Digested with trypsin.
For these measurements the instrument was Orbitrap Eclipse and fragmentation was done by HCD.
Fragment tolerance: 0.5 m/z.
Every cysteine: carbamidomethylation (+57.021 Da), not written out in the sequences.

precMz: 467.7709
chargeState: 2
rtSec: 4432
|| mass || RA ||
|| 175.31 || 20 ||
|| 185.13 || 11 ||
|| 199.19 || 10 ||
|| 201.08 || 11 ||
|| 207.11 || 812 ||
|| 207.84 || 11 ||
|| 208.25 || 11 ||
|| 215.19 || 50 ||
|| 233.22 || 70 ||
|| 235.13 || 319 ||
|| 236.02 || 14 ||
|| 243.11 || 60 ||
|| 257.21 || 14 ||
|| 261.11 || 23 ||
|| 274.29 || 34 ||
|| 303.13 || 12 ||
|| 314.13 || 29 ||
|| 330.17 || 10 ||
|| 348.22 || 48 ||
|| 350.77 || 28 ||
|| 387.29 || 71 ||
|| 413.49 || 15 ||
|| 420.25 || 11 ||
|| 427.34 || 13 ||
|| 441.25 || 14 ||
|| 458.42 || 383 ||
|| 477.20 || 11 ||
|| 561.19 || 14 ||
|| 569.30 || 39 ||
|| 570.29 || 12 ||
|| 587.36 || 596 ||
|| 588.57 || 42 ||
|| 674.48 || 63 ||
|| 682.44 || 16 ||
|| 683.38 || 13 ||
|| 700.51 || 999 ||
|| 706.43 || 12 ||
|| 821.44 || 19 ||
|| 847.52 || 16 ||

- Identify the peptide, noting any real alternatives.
  SFLEALVR
Estimated confidence: 0.99
Runners-up: none

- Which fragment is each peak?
  y2 274.29
y3 387.29
y4 458.42
y5 587.36
y6 700.51
y6^2 350.77
b2 235.13
b3 348.22
y5-H2O 569.30
a2 207.11
y5-H2O iso1 570.29